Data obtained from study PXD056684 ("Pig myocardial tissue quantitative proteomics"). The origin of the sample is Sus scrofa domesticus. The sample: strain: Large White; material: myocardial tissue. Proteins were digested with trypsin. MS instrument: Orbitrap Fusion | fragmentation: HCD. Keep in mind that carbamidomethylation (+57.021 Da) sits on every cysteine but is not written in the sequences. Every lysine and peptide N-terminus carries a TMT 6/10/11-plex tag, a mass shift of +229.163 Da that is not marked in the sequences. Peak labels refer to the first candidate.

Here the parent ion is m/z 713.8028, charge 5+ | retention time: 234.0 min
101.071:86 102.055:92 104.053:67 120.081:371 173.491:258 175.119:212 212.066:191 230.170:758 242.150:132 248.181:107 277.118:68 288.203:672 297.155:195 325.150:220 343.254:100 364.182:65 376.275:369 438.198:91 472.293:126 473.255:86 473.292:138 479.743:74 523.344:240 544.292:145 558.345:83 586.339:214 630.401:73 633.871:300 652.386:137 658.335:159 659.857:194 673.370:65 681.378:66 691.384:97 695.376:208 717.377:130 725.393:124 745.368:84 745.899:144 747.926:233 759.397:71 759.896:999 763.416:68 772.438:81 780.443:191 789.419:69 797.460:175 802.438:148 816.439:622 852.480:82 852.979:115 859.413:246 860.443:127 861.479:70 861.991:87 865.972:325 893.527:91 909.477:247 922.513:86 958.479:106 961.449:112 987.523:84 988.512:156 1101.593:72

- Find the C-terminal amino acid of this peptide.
  R (arginine).

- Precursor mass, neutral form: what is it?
  With 1.00728 as the proton mass, (m/z − 1.00728) × 5 = 3563.978 Da.

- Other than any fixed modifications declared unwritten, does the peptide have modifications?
  No reportable modification.

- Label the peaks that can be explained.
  [(175.119, "y1 +R"), (288.203, "y2 +I"), (725.393, "y6"), (909.477, "y8 +PS"), (633.871, "y9++ +K"), (691.384, "y10++ +D"), (747.926, "y11++ +I"), (797.460, "y12++ +V"), (343.254, "b1 +I"), (472.293, "b2 +E"), (586.339, "b3 +N"), (717.377, "b4 +M"), (961.449, "b6 +ED"), (659.857, "b7++ +K"), (695.376, "b8++ +A"), (759.896, "b9++ +E"), (816.439, "b10++ +L"), (865.972, "b11++ +V"), (922.513, "b12++ +L"), (852.480, "y13-H2O++"), (852.979, "y13-NH3++"), (558.345, "a3"), (242.150, "internal LQ"), (438.198, "internal PPQD"), (473.292, "internal DK"), (673.370, "internal EDKA"), (101.071, "immonium Q"), (102.055, "immonium E"), (104.053, "immonium M"), (230.170, "cleaved tag")]

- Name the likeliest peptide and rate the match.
  IENMEDKAELVLQVIDKPSPPQDIR (confident)

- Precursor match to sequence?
  The computed m/z is 713.8041; the error is therefore -1.8 ppm.

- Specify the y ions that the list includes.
  y1, y2, y6, y8, y9, y10, y11 and y12.

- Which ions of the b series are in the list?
  b1, b2, b3, b4, b6, b7, b8, b9, b10, b11 and b12.